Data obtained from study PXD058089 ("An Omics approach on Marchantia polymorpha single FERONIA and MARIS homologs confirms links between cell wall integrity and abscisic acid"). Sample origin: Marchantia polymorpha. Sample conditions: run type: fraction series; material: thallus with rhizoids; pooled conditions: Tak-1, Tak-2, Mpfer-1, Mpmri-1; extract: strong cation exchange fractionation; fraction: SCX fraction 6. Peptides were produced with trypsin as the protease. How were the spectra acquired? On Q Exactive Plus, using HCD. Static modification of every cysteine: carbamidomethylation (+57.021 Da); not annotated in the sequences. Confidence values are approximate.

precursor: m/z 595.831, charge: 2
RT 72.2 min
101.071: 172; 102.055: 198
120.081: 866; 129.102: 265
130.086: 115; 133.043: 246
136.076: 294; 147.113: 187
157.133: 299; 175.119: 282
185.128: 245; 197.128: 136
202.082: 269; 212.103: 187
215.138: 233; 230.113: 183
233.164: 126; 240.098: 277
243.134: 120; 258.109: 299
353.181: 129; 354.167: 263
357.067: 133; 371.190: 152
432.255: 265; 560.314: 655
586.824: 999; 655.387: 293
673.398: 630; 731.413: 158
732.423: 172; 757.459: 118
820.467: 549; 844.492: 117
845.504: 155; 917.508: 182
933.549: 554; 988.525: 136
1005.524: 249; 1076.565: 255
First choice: QELFIQSGLR (0.99)
Modifications: none; Molecular formula: C53H87N15O16; Backbone bonds with an ion: 6 of 9; Protein: C3H1-type domain-containing protein (AXG93_3661s1340, A0A176VJI4); Organism: Marchantia polymorpha; Order not fixed by the main ion series: Q1-E2, S7-L9
Identified fragments:
175.119 → y1+
432.255 → y4+
560.314 → y5+
673.398 → y6+
820.467 → y7+
933.549 → y8+
258.109 → b2+
371.190 → b3+
655.387 → y6-H2O+
240.098 → b2-H2O+
353.181 → b3-H2O+
354.167 → b3-NH3+
101.071 → a1+
230.113 → a2+
586.824 → precursor-H2O++
215.138 → internal EL-CO
243.134 → internal EL
102.055 → imm E
120.081 → imm F